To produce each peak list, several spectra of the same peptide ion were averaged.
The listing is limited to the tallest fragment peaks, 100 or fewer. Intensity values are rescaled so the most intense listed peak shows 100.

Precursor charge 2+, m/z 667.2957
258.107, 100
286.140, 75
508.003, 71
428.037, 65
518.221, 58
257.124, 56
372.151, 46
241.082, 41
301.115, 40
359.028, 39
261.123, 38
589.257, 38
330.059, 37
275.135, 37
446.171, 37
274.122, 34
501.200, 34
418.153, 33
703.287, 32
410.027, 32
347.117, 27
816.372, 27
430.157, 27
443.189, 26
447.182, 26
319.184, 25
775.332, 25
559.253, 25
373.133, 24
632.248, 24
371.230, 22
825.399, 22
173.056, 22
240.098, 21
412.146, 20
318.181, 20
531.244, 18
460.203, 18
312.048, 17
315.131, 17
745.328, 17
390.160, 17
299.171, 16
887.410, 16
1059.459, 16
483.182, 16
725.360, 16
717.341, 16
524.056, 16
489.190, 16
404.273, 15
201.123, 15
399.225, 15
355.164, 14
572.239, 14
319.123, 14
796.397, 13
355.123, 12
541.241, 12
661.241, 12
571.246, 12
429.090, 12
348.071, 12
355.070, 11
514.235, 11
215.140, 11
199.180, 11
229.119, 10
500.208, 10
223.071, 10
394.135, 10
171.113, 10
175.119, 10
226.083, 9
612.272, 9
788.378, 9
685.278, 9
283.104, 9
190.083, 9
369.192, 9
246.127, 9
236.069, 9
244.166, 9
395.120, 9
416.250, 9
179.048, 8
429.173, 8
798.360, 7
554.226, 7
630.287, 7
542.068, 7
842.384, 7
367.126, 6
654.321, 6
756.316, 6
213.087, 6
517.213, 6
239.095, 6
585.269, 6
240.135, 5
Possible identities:
#1 IGDLC[Carbamidomethyl]WAAGDQQ (99%)
Modified residues: carbamidomethylation on C5
Elemental formula: C56H84N16O20S
Calculated monoisotopic mass: 1332.5769 Da
Explained intensity: 47%
Protein match: Pyruvate dehydrogenase E1 component (aceE, P0AFG8)
Peak labels: 171.11 (b2); 257.12 (y2-18); 258.11 (y2-17); 275.14 (y2); 286.14 (b3); 301.12 (internal-GDQ); 315.13 (internal-AAGD); 371.23 (a4); 372.15 (y3-18); 373.13 (y3-17); 390.16 (y3); 399.23 (b4); 418.15 (internal-C[Carbamidomethyl]WA); 429.17 (y4-18); 430.16 (y4-17); 446.17 (internal-GDLC[Carbamidomethyl]); 447.18 (y4); 460.20 (internal-LC[Carbamidomethyl]W); 489.19 (internal-C[Carbamidomethyl]WAA); 500.21 (y5-18); 501.20 (y5-17); 518.22 (y5); 531.24 (internal-LC[Carbamidomethyl]WA); 541.24 (b5-18); 559.25 (b5); 571.25 (y6-18); 589.26 (y6); 717.34 (a6); 745.33 (b6); 775.33 (y7); 788.38 (a7); 798.36 (b7-18); 816.37 (b7); 887.41 (b8); 1059.46 (b10)

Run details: Sample from Escherichia coli. Fragment ions were generated by HCD.